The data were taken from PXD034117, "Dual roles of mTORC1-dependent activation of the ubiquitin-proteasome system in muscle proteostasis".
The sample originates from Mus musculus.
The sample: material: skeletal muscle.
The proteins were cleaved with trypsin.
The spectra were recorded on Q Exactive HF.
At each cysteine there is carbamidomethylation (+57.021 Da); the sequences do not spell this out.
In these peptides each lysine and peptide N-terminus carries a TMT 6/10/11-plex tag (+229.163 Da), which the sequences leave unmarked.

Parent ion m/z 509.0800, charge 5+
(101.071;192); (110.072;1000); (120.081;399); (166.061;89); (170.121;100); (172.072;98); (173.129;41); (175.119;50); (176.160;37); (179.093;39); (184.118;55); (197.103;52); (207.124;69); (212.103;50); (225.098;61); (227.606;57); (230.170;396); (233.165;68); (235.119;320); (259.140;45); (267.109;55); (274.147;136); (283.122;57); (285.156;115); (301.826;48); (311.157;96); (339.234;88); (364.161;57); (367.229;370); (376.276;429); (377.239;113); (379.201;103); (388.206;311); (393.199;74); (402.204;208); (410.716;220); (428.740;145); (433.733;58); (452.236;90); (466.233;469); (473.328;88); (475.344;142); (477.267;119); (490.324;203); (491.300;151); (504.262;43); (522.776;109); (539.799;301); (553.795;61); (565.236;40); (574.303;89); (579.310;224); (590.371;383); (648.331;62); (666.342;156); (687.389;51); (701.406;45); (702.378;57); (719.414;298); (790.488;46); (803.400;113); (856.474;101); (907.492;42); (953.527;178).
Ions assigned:
| m/z | ion |
|---|---|
| 376.28 | y1 |
| 491.30 | y2 |
| 590.37 | y3 |
| 719.41 | y4 |
| 856.47 | y5 |
| 428.74 | y5^2 |
| 953.53 | y6 |
| 477.27 | y6^2 |
| 367.23 | b1 |
| 184.12 | b1^2 |
| 579.31 | b3 |
| 666.34 | b4 |
| 803.40 | b5 |
| 402.20 | b5^2 |
| 466.23 | b6^2 |
| 311.16 | b6^3 |
| 522.78 | b7^2 |
| 701.41 | y4-H2O |
| 648.33 | b4-H2O |
| 393.20 | b5-H2O^2 |
| 339.23 | a1 |
| 172.07 | internal GN |
| 197.10 | internal SH-CO |
| 207.12 | internal PH-CO |
| 225.10 | internal SH |
| 235.12 | internal PH |
| 267.11 | internal HE |
| 285.16 | internal IGN |
| 364.16 | internal PHE |
| 565.24 | internal PDSHQ |
| 101.07 | imm Q |
| 110.07 | imm H |
| 120.08 | imm F |
| 230.17 | whole tag |
Proposed sequence: HPDSHQLFIGNLPHEVDK, probability 0.99
Modifications: only the fixed ones; Matched intensity: 70%; From protein: Ras GTPase-activating protein-binding protein 1 (G3bp1, P97855); Position in protein: 334-351; Protein's organism: Mus musculus; Precursor neutral mass: 2540.364 Da; Stretches of unproven order: P2-D3, F8-L12